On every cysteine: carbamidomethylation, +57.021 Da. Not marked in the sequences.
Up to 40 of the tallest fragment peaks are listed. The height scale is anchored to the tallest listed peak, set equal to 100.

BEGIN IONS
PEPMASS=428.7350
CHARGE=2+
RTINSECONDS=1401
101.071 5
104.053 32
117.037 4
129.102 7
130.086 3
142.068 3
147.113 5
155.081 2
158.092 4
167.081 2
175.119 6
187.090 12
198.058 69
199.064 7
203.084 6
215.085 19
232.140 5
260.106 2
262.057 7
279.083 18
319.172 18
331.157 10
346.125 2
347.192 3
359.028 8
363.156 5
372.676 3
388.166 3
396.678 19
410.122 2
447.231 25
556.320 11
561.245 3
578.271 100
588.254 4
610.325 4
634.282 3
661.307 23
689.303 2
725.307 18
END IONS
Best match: ATQPLNGR (fairly high)
Modifications: none
Molecular formula: C35H61N13O12
Explained intensity: 7%
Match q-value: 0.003
Taxon: Mus musculus
Measured neutral mass: 855.455 Da
Residues the ladder does not order: A1-Q3, P4-N6
Explained peaks:
y1	175.119
y2	232.140
y5	556.320
y1-NH3	158.092
b2-H2O	155.081
imm. Q	101.071
Likely also present: MM(ox)MQSGR, charge 2, m/z 428.68; its peaks: b2 279.083, y3 319.172, b3 410.122, y4 447.231, y5 578.271, y6 725.307

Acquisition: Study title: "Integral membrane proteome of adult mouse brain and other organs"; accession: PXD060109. The biological material was derived from Mus musculus. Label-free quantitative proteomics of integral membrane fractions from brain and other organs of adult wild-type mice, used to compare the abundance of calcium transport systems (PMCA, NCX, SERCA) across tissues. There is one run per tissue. Experimental condition: genotype: wild type; material: intestine; extract: integral membrane fraction (carbonate-extracted); time: adult. Protease for the digest: trypsin.